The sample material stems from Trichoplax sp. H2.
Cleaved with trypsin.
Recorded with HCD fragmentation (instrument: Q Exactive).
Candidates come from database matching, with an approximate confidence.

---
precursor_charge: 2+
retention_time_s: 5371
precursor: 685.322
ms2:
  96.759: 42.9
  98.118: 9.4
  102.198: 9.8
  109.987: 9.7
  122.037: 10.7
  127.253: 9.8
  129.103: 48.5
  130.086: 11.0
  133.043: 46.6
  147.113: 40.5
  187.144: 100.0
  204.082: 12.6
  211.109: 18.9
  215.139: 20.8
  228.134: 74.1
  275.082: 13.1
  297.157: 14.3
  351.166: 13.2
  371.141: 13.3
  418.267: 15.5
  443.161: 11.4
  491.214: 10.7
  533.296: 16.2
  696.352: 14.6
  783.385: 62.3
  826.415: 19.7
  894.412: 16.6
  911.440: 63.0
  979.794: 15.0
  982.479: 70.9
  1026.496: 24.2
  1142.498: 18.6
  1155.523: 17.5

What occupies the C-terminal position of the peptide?
K = lysine.

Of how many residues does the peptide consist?
Number of residues: 12.

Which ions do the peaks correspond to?
  147.11 y1 +K
  418.27 y4 +GTL
  533.30 y5 +D
  696.35 y6 +Y
  783.39 y7 +S
  911.44 y8 +Q
  982.48 y9 +A
  1142.50 y10 +C[Carbamidomethyl]
  228.13 b2 +LN
  129.10 y1-H2O
  130.09 y1-NH3
  894.41 y8-NH3
  211.11 b2-NH3
  371.14 b3-NH3
  187.14 int(TL-CO)
  215.14 int(TL)
  275.08 int(NC[Carbamidomethyl])
  133.04 immonium C(cam)

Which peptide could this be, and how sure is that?
1) LNC[Carbamidomethyl]AQSYDGTLK - 0.99

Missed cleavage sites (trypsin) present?
No missed cleavages.